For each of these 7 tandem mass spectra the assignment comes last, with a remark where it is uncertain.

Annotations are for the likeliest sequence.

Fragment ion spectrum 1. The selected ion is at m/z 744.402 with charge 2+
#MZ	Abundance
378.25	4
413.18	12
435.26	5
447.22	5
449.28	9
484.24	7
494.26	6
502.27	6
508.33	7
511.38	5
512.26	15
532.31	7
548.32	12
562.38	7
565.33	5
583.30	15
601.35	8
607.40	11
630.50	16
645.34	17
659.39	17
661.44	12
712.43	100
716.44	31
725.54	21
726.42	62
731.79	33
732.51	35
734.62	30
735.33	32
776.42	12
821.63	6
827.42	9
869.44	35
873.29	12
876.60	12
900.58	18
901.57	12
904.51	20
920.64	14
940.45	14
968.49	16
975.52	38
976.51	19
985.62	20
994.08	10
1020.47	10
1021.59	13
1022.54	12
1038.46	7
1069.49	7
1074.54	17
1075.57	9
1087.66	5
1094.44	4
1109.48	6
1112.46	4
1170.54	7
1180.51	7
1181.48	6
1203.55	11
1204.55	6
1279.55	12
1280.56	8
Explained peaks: {"447.22": "b4+", "548.32": "y4+ or b5+", "661.44": "y5+ or b6+", "735.33": "parent-H2O++", "827.42": "b7+ or y6+", "940.45": "b8+ or y7+", "1170.54": "y9+"}
Peptide candidates:
1. TSEETIR[+10.0083]IYSLR[+10.0083], toss-up
Neutral mass: 1486.789 Da

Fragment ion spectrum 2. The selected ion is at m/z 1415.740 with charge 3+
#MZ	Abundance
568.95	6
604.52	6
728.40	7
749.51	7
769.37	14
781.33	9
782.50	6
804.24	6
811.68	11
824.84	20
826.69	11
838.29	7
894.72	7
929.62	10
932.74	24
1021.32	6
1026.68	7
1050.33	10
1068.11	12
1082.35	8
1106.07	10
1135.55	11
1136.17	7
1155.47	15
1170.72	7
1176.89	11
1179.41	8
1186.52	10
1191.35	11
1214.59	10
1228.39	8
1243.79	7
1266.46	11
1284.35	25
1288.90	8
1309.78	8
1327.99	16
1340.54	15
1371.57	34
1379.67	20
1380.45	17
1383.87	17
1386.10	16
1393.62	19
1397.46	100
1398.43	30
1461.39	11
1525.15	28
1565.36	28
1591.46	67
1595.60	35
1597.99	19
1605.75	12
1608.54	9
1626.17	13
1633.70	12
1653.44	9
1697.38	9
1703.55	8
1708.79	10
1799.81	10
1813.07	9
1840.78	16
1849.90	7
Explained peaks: {"781.33": "y21+++ or y14++", "838.29": "b15++", "894.72": "y16++", "1050.33": "y28+++", "1228.39": "y33+++ or b22++", "1397.46": "y25++"}
Peptide candidates:
1. TLM[+15.9949]EALVASYLIKPEVQVRQVAVKFASTVFPSDHIPSR selected as M+2, long shot
Neutral mass: 4244.198 Da (M+2 peak)

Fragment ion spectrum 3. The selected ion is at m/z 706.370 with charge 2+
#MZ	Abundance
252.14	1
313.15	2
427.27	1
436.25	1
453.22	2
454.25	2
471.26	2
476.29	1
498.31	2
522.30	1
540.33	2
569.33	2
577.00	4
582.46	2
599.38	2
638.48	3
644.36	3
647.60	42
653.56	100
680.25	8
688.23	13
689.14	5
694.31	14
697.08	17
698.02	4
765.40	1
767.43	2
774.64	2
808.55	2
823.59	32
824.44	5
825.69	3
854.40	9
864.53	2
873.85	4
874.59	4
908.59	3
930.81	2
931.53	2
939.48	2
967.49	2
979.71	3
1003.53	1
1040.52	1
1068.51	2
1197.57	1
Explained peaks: {"540.33": "b5-H2O+", "599.38": "y11++", "638.48": "y6+", "697.08": "parent-H2O++", "767.43": "y7+", "774.64": "b7+", "854.40": "y8+", "967.49": "y9+"}
Peptide candidates:
1. LTETLSEDTLAGR[+6.0201], likely
Neutral mass: 1410.725 Da

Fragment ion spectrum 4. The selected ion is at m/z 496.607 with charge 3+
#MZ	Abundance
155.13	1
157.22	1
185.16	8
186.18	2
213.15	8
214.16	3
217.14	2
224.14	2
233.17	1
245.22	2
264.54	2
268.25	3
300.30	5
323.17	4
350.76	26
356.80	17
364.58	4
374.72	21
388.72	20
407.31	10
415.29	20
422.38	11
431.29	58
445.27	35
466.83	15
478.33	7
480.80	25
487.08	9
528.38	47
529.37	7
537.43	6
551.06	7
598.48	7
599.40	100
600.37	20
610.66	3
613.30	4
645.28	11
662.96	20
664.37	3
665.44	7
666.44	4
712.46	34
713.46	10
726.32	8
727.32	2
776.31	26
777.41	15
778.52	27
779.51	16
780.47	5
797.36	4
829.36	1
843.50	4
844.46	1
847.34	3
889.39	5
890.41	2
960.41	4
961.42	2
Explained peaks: {"155.13": "y1+", "268.25": "y2+", "300.30": "y5++", "323.17": "b5++", "356.80": "y6++", "388.72": "b6++", "415.29": "y3+", "422.38": "y7++", "445.27": "b7++", "480.80": "b8++", "487.08": "y8++", "528.38": "y4+", "529.37": "y4+ isotope", "537.43": "b9++", "599.40": "y5+", "600.37": "y5+ isotope", "645.28": "b5+", "662.96": "y11++", "712.46": "y6+", "713.46": "y6+ isotope", "776.31": "b6+", "777.41": "b6+ isotope", "843.50": "y7+", "844.46": "y7+ isotope", "889.39": "b7+", "890.41": "b7+ isotope", "960.41": "b8+", "961.42": "b8+ isotope"}
Peptide candidates:
1. YGR[+10.0083]EEMLALFLK[+8.0142], near certain
Bond coverage: 9 of 11
Neutral mass: 1486.799 Da

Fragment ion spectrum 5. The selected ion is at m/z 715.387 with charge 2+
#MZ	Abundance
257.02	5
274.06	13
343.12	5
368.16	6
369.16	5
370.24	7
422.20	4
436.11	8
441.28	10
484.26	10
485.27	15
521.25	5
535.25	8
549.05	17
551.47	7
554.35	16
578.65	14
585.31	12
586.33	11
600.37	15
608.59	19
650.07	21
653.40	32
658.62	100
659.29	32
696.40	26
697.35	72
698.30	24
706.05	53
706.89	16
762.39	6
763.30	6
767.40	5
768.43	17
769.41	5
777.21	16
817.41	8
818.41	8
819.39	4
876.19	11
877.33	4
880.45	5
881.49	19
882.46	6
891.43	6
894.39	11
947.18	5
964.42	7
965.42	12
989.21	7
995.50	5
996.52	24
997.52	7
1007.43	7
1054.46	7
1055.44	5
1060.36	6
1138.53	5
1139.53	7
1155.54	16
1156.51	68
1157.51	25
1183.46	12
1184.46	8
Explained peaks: {"257.02": "b2-NH3+", "274.06": "b2+", "370.24": "y3+", "441.28": "y4+", "521.25": "a4+", "549.05": "b4+", "554.35": "y5+", "653.40": "y6+", "658.62": "y11++", "706.05": "parent-H2O++", "768.43": "y7+", "769.41": "y7+ isotope", "777.21": "b6+", "876.19": "b7+", "877.33": "b7+ isotope", "881.49": "y8+", "882.46": "y8+ isotope", "996.52": "y9+", "997.52": "y9+ isotope", "1060.36": "b9+", "1138.53": "y10-H2O+", "1139.53": "y10-NH3+", "1156.51": "y10+", "1157.51": "y10+ isotope"}
Peptide candidates:
1. IC[+57.0215]C[+57.0215]DLDVLASK[+4.0251]K[+4.0251], near certain
Bond coverage: 9 of 11
Neutral mass: 1428.759 Da

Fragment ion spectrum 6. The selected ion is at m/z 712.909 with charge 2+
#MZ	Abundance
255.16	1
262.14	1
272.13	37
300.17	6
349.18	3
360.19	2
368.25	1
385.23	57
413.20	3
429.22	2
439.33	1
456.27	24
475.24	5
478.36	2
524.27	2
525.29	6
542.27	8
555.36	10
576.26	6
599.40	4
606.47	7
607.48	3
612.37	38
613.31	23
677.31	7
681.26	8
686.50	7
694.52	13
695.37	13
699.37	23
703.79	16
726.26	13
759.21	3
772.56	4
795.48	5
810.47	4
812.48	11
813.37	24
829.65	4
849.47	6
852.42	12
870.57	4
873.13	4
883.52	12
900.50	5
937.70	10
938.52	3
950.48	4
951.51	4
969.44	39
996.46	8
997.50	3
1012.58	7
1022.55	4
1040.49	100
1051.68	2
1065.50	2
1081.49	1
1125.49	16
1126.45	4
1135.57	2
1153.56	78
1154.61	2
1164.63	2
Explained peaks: {"255.16": "y2-NH3+", "272.13": "y2+ or a3+", "300.17": "b3+", "385.23": "y3+", "413.20": "b4+", "456.27": "y4+", "524.27": "b5-H2O+", "542.27": "b5+", "555.36": "y5+", "612.37": "y6+", "613.31": "b6+", "699.37": "y7+", "703.79": "parent-H2O++", "726.26": "b7+", "812.48": "y8+", "813.37": "b8+", "852.42": "b9-H2O+", "870.57": "b9+", "883.52": "y9+", "969.44": "b10+", "1022.55": "b11-H2O+", "1040.49": "b11+", "1125.49": "y11+", "1126.45": "y11+ isotope", "1135.57": "b12-H2O+", "1153.56": "b12+", "1154.61": "b12+ isotope"}
Peptide candidates:
1. [+26.0157]-SSVLEALSGVALPR, very likely
Bond coverage: 10 of 13
Neutral mass: 1423.803 Da

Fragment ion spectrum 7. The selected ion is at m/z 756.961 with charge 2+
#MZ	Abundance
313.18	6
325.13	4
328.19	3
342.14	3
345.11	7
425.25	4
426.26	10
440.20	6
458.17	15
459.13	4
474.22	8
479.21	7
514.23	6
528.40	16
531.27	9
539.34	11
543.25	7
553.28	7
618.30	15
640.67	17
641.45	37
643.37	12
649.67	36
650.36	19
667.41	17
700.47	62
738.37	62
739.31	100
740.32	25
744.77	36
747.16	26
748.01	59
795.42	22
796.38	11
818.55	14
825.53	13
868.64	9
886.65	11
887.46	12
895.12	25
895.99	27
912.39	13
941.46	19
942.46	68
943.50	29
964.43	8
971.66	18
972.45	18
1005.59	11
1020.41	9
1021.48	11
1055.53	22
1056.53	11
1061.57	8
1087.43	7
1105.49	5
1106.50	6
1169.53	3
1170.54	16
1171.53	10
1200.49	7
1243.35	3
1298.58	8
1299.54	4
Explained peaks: {"313.18": "y2+", "325.13": "b3-H2O+", "426.26": "y3+", "440.20": "b4-H2O+", "458.17": "b4+", "459.13": "b4+ isotope", "528.40": "y8++", "539.34": "y4+", "543.25": "a5+", "553.28": "b5-H2O+", "649.67": "y10++", "650.36": "y5-NH3+", "667.41": "y5+", "700.47": "y11++", "748.01": "parent-H2O++", "795.42": "y6+", "796.38": "y6+ isotope", "942.46": "y7+", "943.50": "y7+ isotope", "1055.53": "y8+", "1056.53": "y8+ isotope", "1087.43": "b9+", "1170.54": "y9+", "1171.53": "y9+ isotope", "1200.49": "b10+", "1298.58": "y10+", "1299.54": "y10+ isotope"}
Peptide candidates:
1. ITQDIFQQLLK[+4.0251]R[+6.0201], near certain
Bond coverage: 10 of 11
Neutral mass: 1511.907 Da

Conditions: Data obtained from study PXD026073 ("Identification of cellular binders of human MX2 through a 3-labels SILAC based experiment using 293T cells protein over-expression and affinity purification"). Species of origin: Homo sapiens. Enzymatic digestion was performed using trypsin. The instrument used was LTQ Orbitrap Velos. The fragment scans are low resolution (about ±0.5 m/z).